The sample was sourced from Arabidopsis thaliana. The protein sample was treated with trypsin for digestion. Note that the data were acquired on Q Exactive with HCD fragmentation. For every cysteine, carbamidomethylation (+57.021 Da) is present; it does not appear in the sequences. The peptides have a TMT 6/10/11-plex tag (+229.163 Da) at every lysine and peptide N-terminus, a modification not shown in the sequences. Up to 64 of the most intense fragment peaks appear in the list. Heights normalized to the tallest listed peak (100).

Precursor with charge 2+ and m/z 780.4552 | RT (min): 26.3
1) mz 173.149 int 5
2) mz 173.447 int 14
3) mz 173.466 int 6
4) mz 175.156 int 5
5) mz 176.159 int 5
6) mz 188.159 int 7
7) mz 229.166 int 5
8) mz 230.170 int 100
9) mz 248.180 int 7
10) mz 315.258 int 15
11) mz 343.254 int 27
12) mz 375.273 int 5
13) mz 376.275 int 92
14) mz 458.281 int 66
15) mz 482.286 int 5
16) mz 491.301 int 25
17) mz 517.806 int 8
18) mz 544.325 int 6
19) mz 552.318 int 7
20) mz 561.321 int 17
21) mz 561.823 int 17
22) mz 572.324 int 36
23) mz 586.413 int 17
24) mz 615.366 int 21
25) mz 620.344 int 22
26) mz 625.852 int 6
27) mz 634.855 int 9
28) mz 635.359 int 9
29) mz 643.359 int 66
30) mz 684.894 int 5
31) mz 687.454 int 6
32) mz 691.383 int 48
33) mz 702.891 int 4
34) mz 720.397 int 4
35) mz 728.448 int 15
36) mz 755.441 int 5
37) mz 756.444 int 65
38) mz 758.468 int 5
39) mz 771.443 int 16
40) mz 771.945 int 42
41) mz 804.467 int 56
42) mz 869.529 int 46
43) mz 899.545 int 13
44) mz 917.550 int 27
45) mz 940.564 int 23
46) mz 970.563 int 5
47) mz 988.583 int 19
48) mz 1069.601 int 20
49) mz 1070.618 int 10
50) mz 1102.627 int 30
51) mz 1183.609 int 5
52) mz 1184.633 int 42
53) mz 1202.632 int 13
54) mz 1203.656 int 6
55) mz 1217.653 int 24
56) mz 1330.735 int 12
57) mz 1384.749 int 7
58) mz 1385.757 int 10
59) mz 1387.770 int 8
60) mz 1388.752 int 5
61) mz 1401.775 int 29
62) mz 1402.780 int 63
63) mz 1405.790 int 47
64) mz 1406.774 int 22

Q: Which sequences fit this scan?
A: LN(+0.98)NAILAEDK [firm]

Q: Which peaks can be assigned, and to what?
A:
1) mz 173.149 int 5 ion unassigned
2) mz 173.447 int 14 ion unassigned
3) mz 173.466 int 6 ion unassigned
4) mz 175.156 int 5 ion unassigned
5) mz 176.159 int 5 ion unassigned
6) mz 188.159 int 7 ion unassigned
7) mz 229.166 int 5 ion unassigned
8) mz 230.170 int 100 ion cleaved tag
9) mz 248.180 int 7 ion unassigned
10) mz 315.258 int 15 ion a1
11) mz 343.254 int 27 ion b1
12) mz 375.273 int 5 ion unassigned
13) mz 376.275 int 92 ion y1
14) mz 458.281 int 66 ion b2
15) mz 482.286 int 5 ion unassigned
16) mz 491.301 int 25 ion y2
17) mz 517.806 int 8 ion unassigned
18) mz 544.325 int 6 ion a3
19) mz 552.318 int 7 ion unassigned
20) mz 561.321 int 17 ion unassigned
21) mz 561.823 int 17 ion unassigned
22) mz 572.324 int 36 ion b3
23) mz 586.413 int 17 ion unassigned
24) mz 615.366 int 21 ion a4
25) mz 620.344 int 22 ion y3
26) mz 625.852 int 6 ion unassigned
27) mz 634.855 int 9 ion unassigned
28) mz 635.359 int 9 ion unassigned
29) mz 643.359 int 66 ion b4
30) mz 684.894 int 5 ion unassigned
31) mz 687.454 int 6 ion unassigned
32) mz 691.383 int 48 ion y4
33) mz 702.891 int 4 ion unassigned
34) mz 720.397 int 4 ion unassigned
35) mz 728.448 int 15 ion a5
36) mz 755.441 int 5 ion unassigned
37) mz 756.444 int 65 ion b5
38) mz 758.468 int 5 ion unassigned
39) mz 771.443 int 16 ion parent-18(2+)
40) mz 771.945 int 42 ion parent-17(2+)
41) mz 804.467 int 56 ion y5
42) mz 869.529 int 46 ion b6
43) mz 899.545 int 13 ion y6-18
44) mz 917.550 int 27 ion y6
45) mz 940.564 int 23 ion b7
46) mz 970.563 int 5 ion unassigned
47) mz 988.583 int 19 ion y7
48) mz 1069.601 int 20 ion b8
49) mz 1070.618 int 10 ion unassigned
50) mz 1102.627 int 30 ion y8
51) mz 1183.609 int 5 ion unassigned
52) mz 1184.633 int 42 ion b9
53) mz 1202.632 int 13 ion unassigned
54) mz 1203.656 int 6 ion unassigned
55) mz 1217.653 int 24 ion y9
56) mz 1330.735 int 12 ion unassigned
57) mz 1384.749 int 7 ion unassigned
58) mz 1385.757 int 10 ion unassigned
59) mz 1387.770 int 8 ion unassigned
60) mz 1388.752 int 5 ion unassigned
61) mz 1401.775 int 29 ion unassigned
62) mz 1402.780 int 63 ion unassigned
63) mz 1405.790 int 47 ion unassigned
64) mz 1406.774 int 22 ion unassigned

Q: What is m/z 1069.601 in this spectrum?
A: m/z: 1069.601 | Ion: b8 | Description: the first 8 residues (LNNAILAE), charge 1+

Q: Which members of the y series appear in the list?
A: y1, y2, y3, y4, y5, y6, y7, y8 and y9.

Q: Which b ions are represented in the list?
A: b1, b2, b3, b4, b5, b6, b7, b8 and b9.

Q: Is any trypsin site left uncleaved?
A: Zero.